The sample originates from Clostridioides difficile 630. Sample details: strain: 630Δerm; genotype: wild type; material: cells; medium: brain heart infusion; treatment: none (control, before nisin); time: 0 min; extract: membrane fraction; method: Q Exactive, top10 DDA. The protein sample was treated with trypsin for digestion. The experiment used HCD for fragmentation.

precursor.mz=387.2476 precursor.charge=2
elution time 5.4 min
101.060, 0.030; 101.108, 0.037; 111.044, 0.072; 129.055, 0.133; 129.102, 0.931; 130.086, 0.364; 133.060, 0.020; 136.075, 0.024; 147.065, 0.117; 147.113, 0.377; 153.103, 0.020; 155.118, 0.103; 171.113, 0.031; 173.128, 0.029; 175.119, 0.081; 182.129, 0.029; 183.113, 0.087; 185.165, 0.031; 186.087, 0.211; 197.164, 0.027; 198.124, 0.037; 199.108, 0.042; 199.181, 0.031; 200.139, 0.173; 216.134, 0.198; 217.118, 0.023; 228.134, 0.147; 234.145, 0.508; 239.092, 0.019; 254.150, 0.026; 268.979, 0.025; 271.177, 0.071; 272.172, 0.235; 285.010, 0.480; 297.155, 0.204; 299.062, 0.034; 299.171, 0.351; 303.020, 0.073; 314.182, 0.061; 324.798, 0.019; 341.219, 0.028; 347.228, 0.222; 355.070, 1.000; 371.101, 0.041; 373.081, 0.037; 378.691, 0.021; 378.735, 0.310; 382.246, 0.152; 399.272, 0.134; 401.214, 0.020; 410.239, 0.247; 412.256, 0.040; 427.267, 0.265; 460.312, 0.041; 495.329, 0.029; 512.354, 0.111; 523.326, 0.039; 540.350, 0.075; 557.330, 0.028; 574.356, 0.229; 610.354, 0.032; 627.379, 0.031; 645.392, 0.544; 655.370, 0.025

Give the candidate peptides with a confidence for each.
KANIISK 0.99

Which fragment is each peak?
101.108  a1
129.102  y1-H2O
130.086  y1-NH3
147.113  y1
182.129  b2-H2O
183.113  b2-NH3
186.087  int. AN
200.139  b2
216.134  y2-H2O
217.118  y2-NH3
228.134  int. NI
234.145  y2
297.155  b3-NH3
299.171  int. ANI
314.182  b3
341.219  int. NII
347.228  y3
378.735  parent-NH3++
399.272  a4
410.239  b4-NH3
412.256  int. ANII
427.267  b4
460.312  y4
512.354  a5
523.326  b5-NH3
540.350  b5
557.330  y5-NH3
574.356  y5
610.354  b6-NH3
627.379  b6
645.392  y6

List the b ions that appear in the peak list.
b2, b3, b4, b5 and b6.